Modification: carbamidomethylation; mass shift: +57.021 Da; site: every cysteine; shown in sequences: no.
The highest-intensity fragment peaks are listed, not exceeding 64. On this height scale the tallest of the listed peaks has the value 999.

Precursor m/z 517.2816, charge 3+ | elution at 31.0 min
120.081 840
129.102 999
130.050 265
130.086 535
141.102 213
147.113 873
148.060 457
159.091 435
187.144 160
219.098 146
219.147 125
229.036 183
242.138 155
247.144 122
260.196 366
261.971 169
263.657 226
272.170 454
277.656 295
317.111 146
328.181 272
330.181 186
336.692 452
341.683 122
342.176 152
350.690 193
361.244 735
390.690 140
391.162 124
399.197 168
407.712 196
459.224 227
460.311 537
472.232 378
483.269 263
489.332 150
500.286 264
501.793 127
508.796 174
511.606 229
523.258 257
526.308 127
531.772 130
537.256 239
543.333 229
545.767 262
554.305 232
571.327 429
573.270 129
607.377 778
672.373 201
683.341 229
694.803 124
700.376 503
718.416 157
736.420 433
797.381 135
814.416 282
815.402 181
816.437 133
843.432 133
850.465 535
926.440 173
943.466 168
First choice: KRTNAENEFVTIK (confident, 99%)
Molecular formula: C67H112N20O22 | Monoisotopic mass: 1548.8260 Da | Explained intensity: 69% | Backbone bonds with an ion: 9 of 12 | Protein match: Keratin, type II cytoskeletal 1 (KRT1, P04264) | Taxon: Homo sapiens | Stretches of unproven order: K1-N4
Peaks accounted for:
120.081: imm(F)
129.102: y1-H2O
130.086: y1-NH3
147.113: y1
219.147: int(FV-CO)
242.138: b4-NH3 2+
247.144: int(FV)
260.196: y2
277.656: b5-NH3 2+
341.683: b6-H2O 2+
342.176: b6-NH3 2+
350.690: b6 2+
361.244: y3
391.162: int(NEF)
399.197: b7-NH3 2+
407.712: b7 2+
460.311: y4
472.232: b8 2+
483.269: b4-NH3
500.286: b4
511.606: prec-NH3 3+
537.256: b9-NH3 2+
543.333: a5
545.767: b9 2+
554.305: b5-NH3
571.327: b5
607.377: y5
672.373: a6
683.341: b6-NH3
700.376: b6
718.416: y6-H2O
736.420: y6
797.381: b7-NH3
814.416: b7
850.465: y7
926.440: b8-NH3
943.466: b8

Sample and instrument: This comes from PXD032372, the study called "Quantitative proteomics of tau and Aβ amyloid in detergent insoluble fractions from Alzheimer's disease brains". Source organism: Homo sapiens. Conditions of this sample: material: frontal cortex; clinical group: Alzheimer's disease. Cleavage enzyme: Lys-N. Instrument used: Orbitrap Eclipse. Fragmentation used: HCD.